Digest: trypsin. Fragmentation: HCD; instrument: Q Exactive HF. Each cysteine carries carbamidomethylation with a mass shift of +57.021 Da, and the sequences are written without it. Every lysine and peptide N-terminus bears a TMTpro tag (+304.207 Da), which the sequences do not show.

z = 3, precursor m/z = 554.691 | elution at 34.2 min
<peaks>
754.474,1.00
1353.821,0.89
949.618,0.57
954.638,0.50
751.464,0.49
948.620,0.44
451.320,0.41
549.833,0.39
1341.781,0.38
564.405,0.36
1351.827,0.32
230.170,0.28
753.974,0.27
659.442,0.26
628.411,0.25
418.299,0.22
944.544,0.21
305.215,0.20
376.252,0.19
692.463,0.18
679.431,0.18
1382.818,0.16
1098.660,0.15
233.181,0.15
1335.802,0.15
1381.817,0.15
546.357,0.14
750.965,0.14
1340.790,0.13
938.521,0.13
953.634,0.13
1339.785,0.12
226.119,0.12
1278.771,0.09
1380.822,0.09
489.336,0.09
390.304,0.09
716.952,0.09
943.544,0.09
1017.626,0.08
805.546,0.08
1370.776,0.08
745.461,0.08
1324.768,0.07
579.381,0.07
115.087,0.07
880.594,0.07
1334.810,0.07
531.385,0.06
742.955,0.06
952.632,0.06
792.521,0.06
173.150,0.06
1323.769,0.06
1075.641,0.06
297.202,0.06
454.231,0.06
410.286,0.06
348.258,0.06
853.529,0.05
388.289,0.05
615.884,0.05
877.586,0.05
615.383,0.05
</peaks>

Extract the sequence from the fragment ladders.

Neutral precursor mass: 1661.051 Da, from m/z 554.691 at charge 3+.

y ions read from the C-terminal end; the starting point is water plus a proton (19.018):
y1 451.320: +432.302 = K(+304.21)
y2 564.405: +113.085 = L/I
y3 679.431: +115.026 = D
y4 792.521: +113.090 = L/I
y6 1017.626: +225.105 = a mass that would fit P + Q
Last y -> MH+ (whole peptide): 644.43 = an open gap

With a proton (1.007) as the starting point, the b ladder from the N-terminus reads:
b1 376.252: +375.245 = A with the terminal +304.21
b2 489.336: +113.084 = L/I
b 1098.660: +609.324 = an open gap
From the last b ion up to MH+ less water: 545.39 = a mass that would fit K(+304.21) + L/I

b 489.336 plus y 1017.626 differs from the neutral mass plus two protons by 156.10 = R

Partial sequence: ALR(225.105 Da)LDLK. Leu and Ile weigh the same, so both are written L.

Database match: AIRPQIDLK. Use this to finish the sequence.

The gap of 225.105 is PQ, calculated 225.111.
Peptide mass: 1661.049 Da (calculated).

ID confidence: 0.99
Fragment ions: {"451.320": "y1", "564.405": "y2", "679.431": "y3", "792.521": "y4", "1017.626": "y6", "376.252": "b1", "489.336": "b2", "1098.660": "b7", "549.833": "b7++", "628.411": "b3-NH3", "853.529": "b5-NH3", "348.258": "a1", "305.215": "cleaved tag"}